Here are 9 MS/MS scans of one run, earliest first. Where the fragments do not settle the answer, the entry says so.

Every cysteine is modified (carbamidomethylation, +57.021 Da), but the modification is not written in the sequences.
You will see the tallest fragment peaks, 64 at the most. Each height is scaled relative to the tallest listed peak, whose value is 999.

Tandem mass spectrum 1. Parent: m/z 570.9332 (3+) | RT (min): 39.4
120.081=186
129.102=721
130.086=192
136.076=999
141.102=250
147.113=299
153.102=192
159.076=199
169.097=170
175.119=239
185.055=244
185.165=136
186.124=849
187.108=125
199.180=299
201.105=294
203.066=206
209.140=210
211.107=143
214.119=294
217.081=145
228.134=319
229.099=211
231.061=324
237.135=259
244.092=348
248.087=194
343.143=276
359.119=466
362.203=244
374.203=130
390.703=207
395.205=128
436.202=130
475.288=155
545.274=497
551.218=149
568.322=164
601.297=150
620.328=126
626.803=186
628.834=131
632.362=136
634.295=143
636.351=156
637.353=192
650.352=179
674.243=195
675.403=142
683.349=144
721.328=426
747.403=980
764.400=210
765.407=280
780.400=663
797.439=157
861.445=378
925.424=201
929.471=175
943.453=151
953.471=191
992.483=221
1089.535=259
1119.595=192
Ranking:
  DDQVYPMNPPKYDK picked at isotope +1, probability 0.99
Intensity explained: 39%; Residues the ladder does not order: P10-D13
Ion assignments:
147.113 y1
650.352 y5
747.403 y6
374.203 y6++
861.445 y7
992.483 y8
1089.535 y9
545.274 y9++
626.803 y10++
231.061 b2
359.119 b3
129.102 y1-H2O
130.086 y1-NH3
634.295 b11-H2O++
203.066 a2
343.143 int(PMN)
601.297 int(PPKYD)
136.076 immonium Y

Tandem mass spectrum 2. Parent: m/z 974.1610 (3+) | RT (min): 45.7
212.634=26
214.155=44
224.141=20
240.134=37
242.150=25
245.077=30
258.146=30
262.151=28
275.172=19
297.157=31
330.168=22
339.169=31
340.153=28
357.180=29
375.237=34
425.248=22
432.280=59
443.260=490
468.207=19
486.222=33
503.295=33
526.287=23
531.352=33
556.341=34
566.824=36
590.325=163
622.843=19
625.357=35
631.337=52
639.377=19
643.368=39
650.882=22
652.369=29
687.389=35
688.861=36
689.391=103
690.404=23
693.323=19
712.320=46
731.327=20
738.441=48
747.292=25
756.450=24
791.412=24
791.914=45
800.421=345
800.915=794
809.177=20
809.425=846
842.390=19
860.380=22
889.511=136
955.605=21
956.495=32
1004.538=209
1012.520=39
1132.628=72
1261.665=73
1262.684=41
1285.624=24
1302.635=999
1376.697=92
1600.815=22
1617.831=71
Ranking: unknown

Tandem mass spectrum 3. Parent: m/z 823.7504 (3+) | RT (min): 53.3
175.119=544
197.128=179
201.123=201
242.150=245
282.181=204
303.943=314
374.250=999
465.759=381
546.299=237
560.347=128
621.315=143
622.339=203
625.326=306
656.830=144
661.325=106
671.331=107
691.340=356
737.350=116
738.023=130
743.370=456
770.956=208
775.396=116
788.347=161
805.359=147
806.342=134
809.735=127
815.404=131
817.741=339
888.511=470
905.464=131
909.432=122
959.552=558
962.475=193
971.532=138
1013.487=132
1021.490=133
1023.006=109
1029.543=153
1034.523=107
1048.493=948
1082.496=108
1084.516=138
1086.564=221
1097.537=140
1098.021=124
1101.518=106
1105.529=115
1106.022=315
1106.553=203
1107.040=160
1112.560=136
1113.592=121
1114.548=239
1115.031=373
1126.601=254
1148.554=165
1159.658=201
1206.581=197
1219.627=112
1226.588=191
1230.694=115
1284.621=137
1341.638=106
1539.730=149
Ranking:
  AAVPSGASTGIYEALELRDGDKAR, carrying a sodium ion in place of a proton (+21.982 Da) at an undetermined site, probability 0.40
Ion assignments:
175.119 y1
374.250 y3
546.299 y5
661.325 y6
465.759 y8++
622.339 y11++
1114.548 y21++
743.370 y21+++
242.150 b3
1539.730 b16
962.475 b19++
1048.493 b21++
817.741 p-H2O+++

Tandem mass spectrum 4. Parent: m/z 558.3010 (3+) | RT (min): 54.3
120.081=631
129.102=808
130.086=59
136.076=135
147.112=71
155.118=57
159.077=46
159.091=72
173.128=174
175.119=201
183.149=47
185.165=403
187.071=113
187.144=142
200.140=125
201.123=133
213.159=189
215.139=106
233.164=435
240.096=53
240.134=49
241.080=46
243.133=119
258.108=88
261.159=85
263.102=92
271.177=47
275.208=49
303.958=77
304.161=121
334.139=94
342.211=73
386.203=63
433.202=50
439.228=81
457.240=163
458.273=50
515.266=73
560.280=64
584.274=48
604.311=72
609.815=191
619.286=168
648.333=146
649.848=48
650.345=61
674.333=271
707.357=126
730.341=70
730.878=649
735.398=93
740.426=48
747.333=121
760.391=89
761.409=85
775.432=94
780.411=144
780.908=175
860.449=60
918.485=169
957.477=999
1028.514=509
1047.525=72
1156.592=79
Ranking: unassigned

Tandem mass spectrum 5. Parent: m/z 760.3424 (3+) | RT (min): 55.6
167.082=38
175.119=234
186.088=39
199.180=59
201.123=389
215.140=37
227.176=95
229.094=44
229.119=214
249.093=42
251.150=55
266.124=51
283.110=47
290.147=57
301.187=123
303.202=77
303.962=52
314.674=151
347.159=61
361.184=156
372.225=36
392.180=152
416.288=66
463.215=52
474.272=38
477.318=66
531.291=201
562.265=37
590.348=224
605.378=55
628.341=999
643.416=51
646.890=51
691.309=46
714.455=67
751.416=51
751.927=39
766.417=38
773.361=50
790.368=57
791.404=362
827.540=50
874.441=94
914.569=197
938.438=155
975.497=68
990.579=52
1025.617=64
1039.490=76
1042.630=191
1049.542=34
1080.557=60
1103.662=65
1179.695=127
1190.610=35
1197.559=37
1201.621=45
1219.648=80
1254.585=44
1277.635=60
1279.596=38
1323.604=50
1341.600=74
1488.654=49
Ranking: no confident match

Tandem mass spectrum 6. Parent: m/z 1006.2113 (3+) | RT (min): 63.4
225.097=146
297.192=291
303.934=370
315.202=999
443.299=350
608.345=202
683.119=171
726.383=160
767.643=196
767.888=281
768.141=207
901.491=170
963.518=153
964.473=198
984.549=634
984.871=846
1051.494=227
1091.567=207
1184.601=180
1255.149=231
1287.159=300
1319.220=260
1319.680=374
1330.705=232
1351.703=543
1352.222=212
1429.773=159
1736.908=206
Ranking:
  LTGM(ox)AFRVPTPNVSVVDLTCRLEKPAK picked at isotope +1, probability 0.55
Ion assignments:
315.202 y3
443.299 y4
608.345 y10++
1330.705 y11
1429.773 y12
963.518 y17++
1287.159 b23++
297.192 y3-H2O

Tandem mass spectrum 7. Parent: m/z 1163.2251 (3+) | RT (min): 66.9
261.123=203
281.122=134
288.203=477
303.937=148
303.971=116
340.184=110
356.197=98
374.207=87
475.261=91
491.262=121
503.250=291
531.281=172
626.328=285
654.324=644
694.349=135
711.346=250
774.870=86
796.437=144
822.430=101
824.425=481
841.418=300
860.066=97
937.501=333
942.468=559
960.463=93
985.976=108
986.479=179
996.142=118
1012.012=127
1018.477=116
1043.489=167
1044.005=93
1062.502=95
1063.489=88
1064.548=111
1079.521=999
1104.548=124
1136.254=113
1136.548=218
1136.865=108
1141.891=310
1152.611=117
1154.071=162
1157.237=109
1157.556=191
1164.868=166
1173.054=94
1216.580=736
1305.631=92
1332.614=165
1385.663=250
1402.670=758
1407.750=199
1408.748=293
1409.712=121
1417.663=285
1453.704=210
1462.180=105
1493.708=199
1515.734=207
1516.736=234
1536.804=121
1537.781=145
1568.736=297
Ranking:
  YPIE(me)HGIITNWDDM(ox)EKIWHHTFYNELR, probability 0.80
Ion assignments:
288.203 y2
531.281 y4
694.349 y5
841.418 y6
942.468 y7
1079.521 y8
1216.580 y9
1402.670 y10
1515.734 y11
822.430 y12++
960.463 y14++
1332.614 y20++
1417.663 y22++
261.123 b2
374.207 b3
654.324 b5
711.346 b6
824.425 b7
937.501 b8
1152.611 b10
1453.704 b12
1568.736 b13
1043.489 b17++
1136.548 b18++
1062.502 y8-NH3
1385.663 y22-CH4SO++
356.197 b3-H2O
626.328 a5
796.437 a7
1141.891 p-CH4SO+++
1157.237 p-H2O+++
1157.556 p-NH3+++
281.122 int(E(me)H)
491.262 int(PIE(me)H)
1516.736 y11 13C

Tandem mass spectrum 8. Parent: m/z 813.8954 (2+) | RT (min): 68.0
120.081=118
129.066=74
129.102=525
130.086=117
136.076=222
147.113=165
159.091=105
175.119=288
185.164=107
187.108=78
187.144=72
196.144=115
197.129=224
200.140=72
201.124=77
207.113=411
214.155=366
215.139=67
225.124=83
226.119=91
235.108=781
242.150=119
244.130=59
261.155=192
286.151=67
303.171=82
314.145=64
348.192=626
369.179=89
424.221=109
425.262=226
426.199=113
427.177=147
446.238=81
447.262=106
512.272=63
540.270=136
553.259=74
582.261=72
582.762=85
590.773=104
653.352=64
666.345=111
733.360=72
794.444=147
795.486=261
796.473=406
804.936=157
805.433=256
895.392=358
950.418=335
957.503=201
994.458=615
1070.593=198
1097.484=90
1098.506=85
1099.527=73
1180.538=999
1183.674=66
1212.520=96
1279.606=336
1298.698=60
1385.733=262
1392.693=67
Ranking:
  SFLVWVN(-nh3)EEDHLR, probability 0.70
Ion assignments:
175.119 y1
425.262 y3
895.392 y7
994.458 y8
1180.538 y9
590.773 y9++
1279.606 y10
1392.693 y11
235.108 b2
348.192 b3
447.262 b4
582.261 y9-NH3++
207.113 a2
120.081 immonium F
159.091 immonium W
582.762 y9-NH3++ 13C

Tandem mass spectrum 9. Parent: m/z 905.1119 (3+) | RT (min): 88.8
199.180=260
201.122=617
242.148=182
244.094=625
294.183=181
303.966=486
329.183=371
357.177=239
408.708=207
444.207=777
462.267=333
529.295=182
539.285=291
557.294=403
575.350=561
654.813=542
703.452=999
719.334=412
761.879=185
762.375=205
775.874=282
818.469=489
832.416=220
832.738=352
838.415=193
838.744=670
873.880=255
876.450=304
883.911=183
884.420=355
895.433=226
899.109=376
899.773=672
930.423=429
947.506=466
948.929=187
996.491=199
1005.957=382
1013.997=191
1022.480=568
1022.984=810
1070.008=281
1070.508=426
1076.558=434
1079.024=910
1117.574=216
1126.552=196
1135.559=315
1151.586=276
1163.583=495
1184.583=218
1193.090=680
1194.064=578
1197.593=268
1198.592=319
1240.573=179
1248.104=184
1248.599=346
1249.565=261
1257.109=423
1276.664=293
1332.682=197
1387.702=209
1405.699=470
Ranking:
  SLQDIIAILGMDELSEEDKLTVSR plus a calcium ion in place of two protons (+37.947 Da), site not determined, probability 0.90
Ion assignments:
462.267 y4
575.350 y5
703.452 y6
818.469 y7
947.506 y8
1076.558 y9
1163.583 y10
1276.664 y11
1405.699 y12
873.880 y15++
930.423 y16++
1022.480 y18++
1079.024 y19++
1135.559 y20++
1193.090 y21++
1257.109 y22++
201.122 b2
329.183 b3
444.207 b4
557.294 b5
1070.008 b19++
1126.552 b20++
1387.702 y12-H2O
1070.508 y19-NH3++
1184.583 y21-NH3++
1248.104 y22-H2O++
1248.599 y22-NH3++
539.285 b5-H2O
529.295 a5
899.109 p-H2O+++
242.148 int(LQ)
244.094 int(QD)
357.177 int(LQD)
1022.984 y18++ 13C

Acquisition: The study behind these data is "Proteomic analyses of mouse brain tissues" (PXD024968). Sample species: Mus musculus. The study examines brain proteome changes in a creatine transporter (Slc6a8) knockout mouse model of creatine transporter deficiency and the effect of intranasal dodecyl creatine ester treatment. Label-free proteomics was done on cortex, hippocampus, cerebellum, brain stem and muscle from wild-type, vehicle-treated knockout and treated knockout mice (8 per group). This run set holds vehicle-treated knockout and wild-type mice. Peptides were produced with trypsin as the protease. MS instrument: Q Exactive HF | fragmentation: HCD.